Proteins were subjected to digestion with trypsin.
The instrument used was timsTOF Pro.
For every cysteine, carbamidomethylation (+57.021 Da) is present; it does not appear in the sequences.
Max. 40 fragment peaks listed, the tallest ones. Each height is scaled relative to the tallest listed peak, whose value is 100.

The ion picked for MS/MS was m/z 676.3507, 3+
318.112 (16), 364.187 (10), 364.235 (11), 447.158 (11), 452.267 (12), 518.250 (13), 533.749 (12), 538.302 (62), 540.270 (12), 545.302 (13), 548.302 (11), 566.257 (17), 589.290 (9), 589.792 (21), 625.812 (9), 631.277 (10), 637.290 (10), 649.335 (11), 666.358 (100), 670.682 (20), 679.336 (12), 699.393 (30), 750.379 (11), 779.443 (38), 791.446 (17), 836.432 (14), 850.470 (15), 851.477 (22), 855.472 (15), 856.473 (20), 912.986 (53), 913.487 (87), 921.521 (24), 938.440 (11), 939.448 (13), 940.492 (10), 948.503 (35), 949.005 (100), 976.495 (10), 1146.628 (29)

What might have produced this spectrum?
MADEAIHIGPAAALQSYLR, 99%

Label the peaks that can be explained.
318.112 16 b3
364.187 10 internal SYL
364.235 11 internal IHI
447.158 11 b4
452.267 12 ?
518.250 13 b10²⁺
533.749 12 ?
538.302 62 y4
540.270 12 ?
545.302 13 y10²⁺
548.302 11 ?
566.257 17 ?
589.290 9 b12²⁺
589.792 21 ?
625.812 9 ?
631.277 10 b6
637.290 10 ?
649.335 11 y5-NH3
666.358 100 y5
670.682 20 precursor-NH3³⁺
679.336 12 ?
699.393 30 ?
750.379 11 ?
779.443 38 y6
791.446 17 ?
836.432 14 ?
850.470 15 ?
851.477 22 ?
855.472 15 y16²⁺
856.473 20 ?
912.986 53 y17²⁺
913.487 87 y17²⁺ 13C
921.521 24 y8
938.440 11 b9
939.448 13 ?
940.492 10 ?
948.503 35 y18²⁺
949.005 100 ?
976.495 10 ?
1146.628 29 y11

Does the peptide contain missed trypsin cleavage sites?
It has none.

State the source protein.
Methylcrotonoyl-CoA carboxylase subunit alpha, mitochondrial (EDS130_LOCUS8277, A0A815J0R7, Adineta ricciae), residues 45 to 63 (shared; other genes: 1).

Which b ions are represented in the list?
b3, b4, b6, b9, b10 and b12.